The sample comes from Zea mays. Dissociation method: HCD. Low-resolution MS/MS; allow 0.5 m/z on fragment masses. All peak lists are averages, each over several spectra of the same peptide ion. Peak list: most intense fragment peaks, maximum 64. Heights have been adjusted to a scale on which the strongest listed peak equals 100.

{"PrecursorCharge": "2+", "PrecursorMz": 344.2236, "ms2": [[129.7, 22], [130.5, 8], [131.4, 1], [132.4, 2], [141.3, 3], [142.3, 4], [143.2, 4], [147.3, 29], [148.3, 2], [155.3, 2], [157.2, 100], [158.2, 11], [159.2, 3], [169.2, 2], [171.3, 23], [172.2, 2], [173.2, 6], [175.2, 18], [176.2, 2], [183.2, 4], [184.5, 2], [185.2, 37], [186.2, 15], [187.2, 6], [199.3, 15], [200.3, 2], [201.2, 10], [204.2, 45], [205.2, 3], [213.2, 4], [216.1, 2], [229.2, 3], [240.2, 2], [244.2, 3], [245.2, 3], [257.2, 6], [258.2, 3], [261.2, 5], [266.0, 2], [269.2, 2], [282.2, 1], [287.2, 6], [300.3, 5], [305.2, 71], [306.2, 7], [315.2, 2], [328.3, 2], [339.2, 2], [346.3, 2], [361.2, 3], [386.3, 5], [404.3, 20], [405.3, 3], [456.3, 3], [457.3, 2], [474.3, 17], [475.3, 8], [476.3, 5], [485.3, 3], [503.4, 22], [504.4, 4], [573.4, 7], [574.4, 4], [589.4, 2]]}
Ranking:
1) AIVVTGK [very strong, 98%]
Elemental formula: C31H58N8O9
Share of listed intensity explained: 55%
Cleavages seen: 5 of 6
Annotated peaks:
* 157.2 = a_2+
* 305.2 = y_3+
* 204.2 = y_2+
* 185.2 = b_2+
* 147.3 = y_1+
* 503.4 = y_5+
* 404.3 = y_4+
* 287.2 = y_3-H2O+
* 386.3 = y_4-H2O+
* 504.4 = y_5+ M+1
* 405.3 = y_4+ M+1